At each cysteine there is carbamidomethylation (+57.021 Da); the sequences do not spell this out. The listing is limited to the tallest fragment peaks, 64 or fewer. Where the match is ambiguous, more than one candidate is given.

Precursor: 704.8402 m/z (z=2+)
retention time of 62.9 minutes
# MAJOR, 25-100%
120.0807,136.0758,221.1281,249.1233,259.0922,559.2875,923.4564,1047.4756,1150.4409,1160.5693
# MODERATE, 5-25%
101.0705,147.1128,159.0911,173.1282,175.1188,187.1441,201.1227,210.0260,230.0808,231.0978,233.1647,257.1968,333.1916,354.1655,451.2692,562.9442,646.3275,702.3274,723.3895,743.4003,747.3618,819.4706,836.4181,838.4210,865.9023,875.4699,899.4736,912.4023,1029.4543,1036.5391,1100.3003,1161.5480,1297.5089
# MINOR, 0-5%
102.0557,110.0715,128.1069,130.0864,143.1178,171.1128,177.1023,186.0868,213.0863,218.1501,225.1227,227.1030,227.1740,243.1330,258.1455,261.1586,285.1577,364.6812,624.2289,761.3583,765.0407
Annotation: 147.1128 y1 +K, 333.1916 y2 +W, 559.2875 y4 +PE, 747.3618 y6 +TS, 1047.4756 y9 +GNE, 1160.5693 y10 +L, 249.1233 b2 +TF, 130.0864 y1-NH3, 1029.4543 y9-H2O, 221.1281 a2, 143.1178 internal-LG-CO, 171.1128 internal-LG, 213.0863 internal-ET-H2O, 227.1030 internal-PE, 231.0978 internal-ET, 233.1647 internal-FL-CO, 261.1586 internal-FL, 285.1577 internal-LGN, 102.0557 Imm-E, 120.0807 Imm-F, 159.0911 Imm-W
Peptide candidates:
#1 TFLGNETSPEWK: very high
Mods: none
Monoisotopic mass: 1407.6670 Da
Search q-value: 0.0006
Organism: Drosophila melanogaster
Residues whose order the peaks leave open: T1-F2, G4-E6, T7-S8, P9-E10

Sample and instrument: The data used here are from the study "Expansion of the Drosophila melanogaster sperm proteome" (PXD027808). This one is from Drosophila melanogaster. Conditions of this sample: strain: w1118; material: sperm from seminal vesicles; time: 7 days old; medium: cornmeal medium. Digestion was done with trypsin. Data acquired on Q Exactive.